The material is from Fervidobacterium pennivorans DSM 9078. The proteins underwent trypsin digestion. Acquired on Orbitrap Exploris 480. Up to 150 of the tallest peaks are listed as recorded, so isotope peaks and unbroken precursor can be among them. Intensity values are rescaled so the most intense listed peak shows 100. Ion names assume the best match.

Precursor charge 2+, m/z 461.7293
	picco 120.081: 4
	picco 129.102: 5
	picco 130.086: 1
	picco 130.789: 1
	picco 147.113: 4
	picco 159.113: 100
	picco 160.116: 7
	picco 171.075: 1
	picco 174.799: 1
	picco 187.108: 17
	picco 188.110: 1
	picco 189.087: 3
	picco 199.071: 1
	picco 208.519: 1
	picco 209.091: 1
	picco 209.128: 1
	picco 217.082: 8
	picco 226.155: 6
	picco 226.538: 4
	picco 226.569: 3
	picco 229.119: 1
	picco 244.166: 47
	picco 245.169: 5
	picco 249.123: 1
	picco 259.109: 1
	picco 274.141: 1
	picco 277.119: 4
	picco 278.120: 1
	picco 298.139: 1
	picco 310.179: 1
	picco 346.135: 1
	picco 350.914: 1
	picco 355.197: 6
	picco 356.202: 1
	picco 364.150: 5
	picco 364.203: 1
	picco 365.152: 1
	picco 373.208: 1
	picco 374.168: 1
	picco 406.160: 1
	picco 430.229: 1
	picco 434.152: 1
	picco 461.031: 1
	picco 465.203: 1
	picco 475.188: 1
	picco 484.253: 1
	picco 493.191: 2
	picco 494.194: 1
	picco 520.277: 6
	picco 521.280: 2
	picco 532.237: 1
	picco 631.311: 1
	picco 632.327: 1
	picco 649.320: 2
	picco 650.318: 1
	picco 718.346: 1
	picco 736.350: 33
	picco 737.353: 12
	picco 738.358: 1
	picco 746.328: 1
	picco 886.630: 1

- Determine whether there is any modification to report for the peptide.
  No modification to report.

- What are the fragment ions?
  147.113 = y1 | 244.166 = y2 | 373.208 = y3 | 520.277 = y4 | 649.320 = y5 | 736.350 = y6 | 187.108 = b2 | 274.141 = b3 | 129.102 = y1-H2O | 130.086 = y1-NH3 | 226.155 = y2-H2O | 355.197 = y3-H2O | 631.311 = y5-H2O | 718.346 = y6-H2O | 532.237 = b5-H2O | 159.113 = a2 | 189.087 = int SE-CO | 199.071 = int SE-H2O | 217.082 = int SE | 249.123 = int EF-CO | 259.109 = int EF-H2O | 277.119 = int EF | 364.150 = int SEF | 374.168 = int FEP | 406.160 = int EFE | 493.191 = int SEFE | 120.081 = F immonium | 160.116 = a2 13C | 188.110 = b2 13C | 245.169 = y2 13C | 278.120 = int EF 13C | 356.202 = y3-H2O 13C | 365.152 = int SEF 13C | 494.194 = int SEFE 13C | 521.280 = y4 13C | 650.318 = y5 13C | 737.353 = y6 13C | 738.358 = y6 13C2

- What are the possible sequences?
  SVSEFEPK, 99%

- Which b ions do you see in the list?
  b2 and b3.

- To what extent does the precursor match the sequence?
  Calculation gives m/z 461.7295, hence an error of -0.3 ppm.